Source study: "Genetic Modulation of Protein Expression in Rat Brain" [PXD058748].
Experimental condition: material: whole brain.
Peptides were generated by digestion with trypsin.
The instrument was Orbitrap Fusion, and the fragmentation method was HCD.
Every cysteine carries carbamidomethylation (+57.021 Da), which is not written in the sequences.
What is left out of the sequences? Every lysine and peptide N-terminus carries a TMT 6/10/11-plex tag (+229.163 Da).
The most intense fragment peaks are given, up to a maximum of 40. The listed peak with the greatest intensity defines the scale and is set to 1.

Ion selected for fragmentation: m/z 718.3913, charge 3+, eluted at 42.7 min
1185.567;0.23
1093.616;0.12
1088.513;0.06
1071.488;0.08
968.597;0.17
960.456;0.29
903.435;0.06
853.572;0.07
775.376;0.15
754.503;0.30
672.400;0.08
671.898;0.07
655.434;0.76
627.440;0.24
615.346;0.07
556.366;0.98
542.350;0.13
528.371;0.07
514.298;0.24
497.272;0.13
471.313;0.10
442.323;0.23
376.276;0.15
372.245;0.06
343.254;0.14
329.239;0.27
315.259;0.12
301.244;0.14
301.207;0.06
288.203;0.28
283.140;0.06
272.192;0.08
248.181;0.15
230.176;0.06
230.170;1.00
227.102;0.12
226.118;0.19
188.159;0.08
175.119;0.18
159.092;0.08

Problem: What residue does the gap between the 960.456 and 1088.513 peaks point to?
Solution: Measured gap 128.057 versus residue mass 128.059: a match to glutamine (Q).

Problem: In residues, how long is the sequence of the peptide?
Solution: A total of 17 residues.

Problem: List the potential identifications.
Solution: VLNVVVDPQGQCTPEIR - 99%

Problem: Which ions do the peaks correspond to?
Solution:
y1: 175.12
internal PQ: 226.12
internal PE: 227.10
cleaved tag: 230.17
internal PQG: 283.14
y2: 288.20
a1: 301.24
b1: 329.24
b2: 442.32
y4-NH3: 497.27
y4: 514.30
a3: 528.37
b3: 556.37
y5: 615.35
a4: 627.44
b4: 655.43
b5: 754.50
y6: 775.38
b6: 853.57
y7: 903.44
y8: 960.46
b7: 968.60
y9-NH3: 1071.49
y9: 1088.51
y10: 1185.57

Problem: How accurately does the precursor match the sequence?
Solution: From the calculated m/z, 718.3911, an error of +0.3 ppm follows.

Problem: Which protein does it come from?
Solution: Receptor-type tyrosine-protein phosphatase R (Ptprr, O08617), residues 297 to 313.

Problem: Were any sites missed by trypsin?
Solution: Missed sites: 0.

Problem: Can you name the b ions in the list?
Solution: b1, b2, b3, b4, b5, b6 and b7.